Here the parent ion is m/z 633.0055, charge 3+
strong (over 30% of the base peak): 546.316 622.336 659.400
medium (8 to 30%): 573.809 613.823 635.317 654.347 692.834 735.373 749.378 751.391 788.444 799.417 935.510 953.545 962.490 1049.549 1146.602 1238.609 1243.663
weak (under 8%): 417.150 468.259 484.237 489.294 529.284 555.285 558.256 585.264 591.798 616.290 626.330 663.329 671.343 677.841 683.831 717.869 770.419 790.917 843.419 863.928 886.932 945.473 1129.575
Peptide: GIEKPEPPNFEIGWKR
Posterior probability: 99%
Alternative assignments: none
Formula: C88H133N23O24
Precursor error: +2.8 ppm
Matched intensity: 83%
Cleavages seen: 10 of 15
Source protein: Protein CHLORORESPIRATORY REDUCTION 41, chloroplastic (CRR41, Q9C685)
Taxon: Arabidopsis thaliana
Precursor neutral mass: 1895.995 Da
Ions assigned:
| m/z | ion |
|---|---|
| 489.294 | y3 |
| 546.316 | y4 |
| 659.400 | y5 |
| 788.444 | y6 |
| 935.510 | y7 |
| 468.259 | y7 2+ |
| 1049.549 | y8 |
| 1146.602 | y9 |
| 573.809 | y9 2+ |
| 1243.663 | y10 |
| 622.336 | y10 2+ |
| 735.373 | y12 2+ |
| 799.417 | y13 2+ |
| 654.347 | b6 |
| 751.391 | b7 |
| 962.490 | b9 |
| 555.285 | b10 2+ |
| 1238.609 | b11 |
| 529.284 | y4-NH3 |
| 1129.575 | y9-NH3 |
| 613.823 | y10-NH3 2+ |
| 677.841 | y11-H2O 2+ |
| 790.917 | y13-NH3 2+ |
| 945.473 | b9-NH3 |
| 484.237 | int(EKPE) |
| 585.264 | int(PPNFE) |

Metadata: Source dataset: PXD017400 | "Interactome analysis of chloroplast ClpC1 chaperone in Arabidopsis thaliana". The sample is from Arabidopsis thaliana. Recorded for this sample: material: rosette leaf, StrepTactin affinity eluate. The peptides come from proteins digested with trypsin. Mass spectrometer used: Q Exactive.